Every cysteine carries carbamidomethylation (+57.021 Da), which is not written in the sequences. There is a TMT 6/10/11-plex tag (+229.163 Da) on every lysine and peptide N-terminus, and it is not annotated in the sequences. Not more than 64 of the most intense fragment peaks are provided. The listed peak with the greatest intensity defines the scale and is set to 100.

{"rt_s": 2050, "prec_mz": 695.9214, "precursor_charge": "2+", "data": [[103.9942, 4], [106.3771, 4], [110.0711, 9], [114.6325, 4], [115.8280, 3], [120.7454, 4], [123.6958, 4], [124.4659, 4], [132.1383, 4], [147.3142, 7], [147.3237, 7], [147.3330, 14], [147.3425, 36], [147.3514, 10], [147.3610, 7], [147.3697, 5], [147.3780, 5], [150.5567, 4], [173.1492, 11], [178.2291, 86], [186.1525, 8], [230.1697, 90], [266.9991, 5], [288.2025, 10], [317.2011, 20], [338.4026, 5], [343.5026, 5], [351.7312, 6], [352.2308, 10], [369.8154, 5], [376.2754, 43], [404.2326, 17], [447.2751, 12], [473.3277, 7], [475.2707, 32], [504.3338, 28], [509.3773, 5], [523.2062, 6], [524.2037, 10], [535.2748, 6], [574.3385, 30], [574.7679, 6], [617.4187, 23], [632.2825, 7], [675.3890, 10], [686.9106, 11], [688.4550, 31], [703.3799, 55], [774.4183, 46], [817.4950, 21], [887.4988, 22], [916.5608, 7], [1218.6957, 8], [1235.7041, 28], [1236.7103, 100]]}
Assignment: SSAVEALQK
P(correct): 99%
Elemental formula: C55[13C]8H109N13[15N]2O19 | Monoisotopic mass: 1389.8233 Da | Precursor mass error: +3.5 ppm | Cleavages seen: 8 of 8 | Precursor neutral mass: 1389.828 Da | Order not fixed by the main ion series: none
Assigned peaks: 230.1697 cleaved tag, 703.3799 b5+, 774.4183 b6+, 376.2754 y1+, 475.2707 b3+, 688.4550 y4+, 574.3385 b4+, 504.3338 y2+, 617.4187 y3+, 887.4988 b7+, 817.4950 y5+, 317.2011 b1+, 404.2326 b2+, 447.2751 a3+, 686.9106 precursor-H2O++, 675.3890 a5+, 916.5608 y6+

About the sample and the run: Source species: Rattus norvegicus. Protein digestion was performed with trypsin. Instrument and fragmentation method: Q Exactive, HCD.